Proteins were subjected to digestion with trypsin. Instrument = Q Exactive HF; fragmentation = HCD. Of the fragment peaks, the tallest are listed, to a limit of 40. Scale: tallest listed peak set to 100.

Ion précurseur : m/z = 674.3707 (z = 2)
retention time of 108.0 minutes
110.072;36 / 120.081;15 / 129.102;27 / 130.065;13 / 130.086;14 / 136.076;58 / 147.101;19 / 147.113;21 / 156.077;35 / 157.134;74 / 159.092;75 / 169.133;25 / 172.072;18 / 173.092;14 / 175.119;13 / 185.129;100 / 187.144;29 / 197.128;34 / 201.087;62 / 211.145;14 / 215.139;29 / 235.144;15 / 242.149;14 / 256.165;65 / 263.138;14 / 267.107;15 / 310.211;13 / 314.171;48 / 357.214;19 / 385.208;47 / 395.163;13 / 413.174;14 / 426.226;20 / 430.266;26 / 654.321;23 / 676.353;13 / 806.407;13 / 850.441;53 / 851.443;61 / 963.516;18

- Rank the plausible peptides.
  ALAELPVLQEQH
Probability: 99%

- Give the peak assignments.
  110.07 -> imm. H, 156.08 -> y1, 157.13 -> a2, 169.13 -> internal PV-CO, 173.09 -> internal AE-CO, 185.13 -> b2, 197.13 -> internal PV, 201.09 -> internal AE, 211.15 -> internal LP, 242.15 -> internal LQ, 256.17 -> b3, 267.11 -> y2-NH3, 310.21 -> internal LPV, 314.17 -> internal LAE, 357.21 -> a4, 385.21 -> b4, 395.16 -> y3-H2O, 413.17 -> y3, 654.32 -> y5, 850.44 -> y7

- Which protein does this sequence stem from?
  Uncharacterized protein (CHLRE_12g531800v5, A8IVW2), residues 67 to 78.

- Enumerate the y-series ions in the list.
  y1, y3, y5 and y7.